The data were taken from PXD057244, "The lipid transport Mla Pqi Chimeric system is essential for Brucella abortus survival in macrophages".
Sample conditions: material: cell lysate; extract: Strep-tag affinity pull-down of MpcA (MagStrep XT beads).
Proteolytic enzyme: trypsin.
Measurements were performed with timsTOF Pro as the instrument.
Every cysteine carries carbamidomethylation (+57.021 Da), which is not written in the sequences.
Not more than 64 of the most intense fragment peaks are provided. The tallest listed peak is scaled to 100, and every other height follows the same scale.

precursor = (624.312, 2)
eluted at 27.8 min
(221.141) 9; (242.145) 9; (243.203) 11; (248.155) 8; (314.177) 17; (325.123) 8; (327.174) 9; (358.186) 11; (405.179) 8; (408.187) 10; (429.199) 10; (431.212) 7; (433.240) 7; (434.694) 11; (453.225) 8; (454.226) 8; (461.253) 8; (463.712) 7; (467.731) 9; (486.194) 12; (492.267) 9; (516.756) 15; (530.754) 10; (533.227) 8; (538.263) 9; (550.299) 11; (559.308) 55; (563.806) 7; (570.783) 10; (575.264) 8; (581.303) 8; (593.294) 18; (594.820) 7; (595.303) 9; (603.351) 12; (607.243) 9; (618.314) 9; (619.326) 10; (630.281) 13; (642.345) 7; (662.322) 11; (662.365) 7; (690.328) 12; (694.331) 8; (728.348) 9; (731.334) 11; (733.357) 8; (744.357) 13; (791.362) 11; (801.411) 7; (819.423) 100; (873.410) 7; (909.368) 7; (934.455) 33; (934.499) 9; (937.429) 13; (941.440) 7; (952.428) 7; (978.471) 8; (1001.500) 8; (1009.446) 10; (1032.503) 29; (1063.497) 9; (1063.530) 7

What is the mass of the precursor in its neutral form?
1246.609 Da, the result of (m/z minus 1.00728) times 2.

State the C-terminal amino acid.
Lysine, written K.

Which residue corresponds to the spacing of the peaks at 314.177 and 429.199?
It works out to 115.022, which fits aspartate (D) (residue mass 115.027).

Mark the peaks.
mz,ion
559.31,y5
819.42,y7 +PY
934.46,y8 +D
467.73,y8++
1063.50,y9 +E
314.18,b3 +ALE
429.20,b4 +D
873.41,b8
801.41,y7-H2O

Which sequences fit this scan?
ALEDPYPSDLK
Probability: 99%

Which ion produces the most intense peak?
Peak m/z 819.423 -> y7: the last 7 residues (PYPSDLK), charge 1+.

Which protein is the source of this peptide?
Type I restriction enzyme endonuclease subunit (hsdR, Q578W6), residues 755 to 765.

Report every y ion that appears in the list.
y5, y7, y8 and y9.